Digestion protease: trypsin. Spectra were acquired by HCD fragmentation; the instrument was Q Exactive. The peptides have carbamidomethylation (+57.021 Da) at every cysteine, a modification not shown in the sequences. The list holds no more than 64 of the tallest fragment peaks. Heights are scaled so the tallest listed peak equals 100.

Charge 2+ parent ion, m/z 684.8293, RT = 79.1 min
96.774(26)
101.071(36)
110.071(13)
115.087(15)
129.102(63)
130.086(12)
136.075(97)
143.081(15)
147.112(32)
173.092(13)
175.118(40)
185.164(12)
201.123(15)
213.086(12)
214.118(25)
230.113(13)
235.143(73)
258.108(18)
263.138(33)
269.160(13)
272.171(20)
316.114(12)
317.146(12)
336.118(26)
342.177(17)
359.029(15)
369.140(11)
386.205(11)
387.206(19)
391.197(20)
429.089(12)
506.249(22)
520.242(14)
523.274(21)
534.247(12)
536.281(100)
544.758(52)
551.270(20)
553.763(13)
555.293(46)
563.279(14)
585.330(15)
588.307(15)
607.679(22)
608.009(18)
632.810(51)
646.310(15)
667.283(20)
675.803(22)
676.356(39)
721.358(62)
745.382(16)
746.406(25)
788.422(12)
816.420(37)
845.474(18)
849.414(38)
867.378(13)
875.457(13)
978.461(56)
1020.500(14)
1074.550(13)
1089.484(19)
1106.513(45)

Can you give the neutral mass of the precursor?
A neutral mass of 1367.644 Da follows from (m/z − 1.00728) × 2.

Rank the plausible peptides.
1. YVQEQGQPTYR	confident, 99%

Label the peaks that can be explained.
Imm-Q	101.071
Imm-Y	136.075
y1	175.118
a2	235.143
b2	263.138
b3	391.197
b4	520.242
y4	536.281
y9-H2O++	544.758
y9++	553.763
y6	721.358
y7	849.414
y8	978.461
y9-NH3	1089.484
y9	1106.513

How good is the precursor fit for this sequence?
The mass error is -2.1 ppm, as the calculated m/z is 684.8308.

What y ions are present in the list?
y1, y4, y6, y7, y8 and y9.

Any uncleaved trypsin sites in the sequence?
None were missed.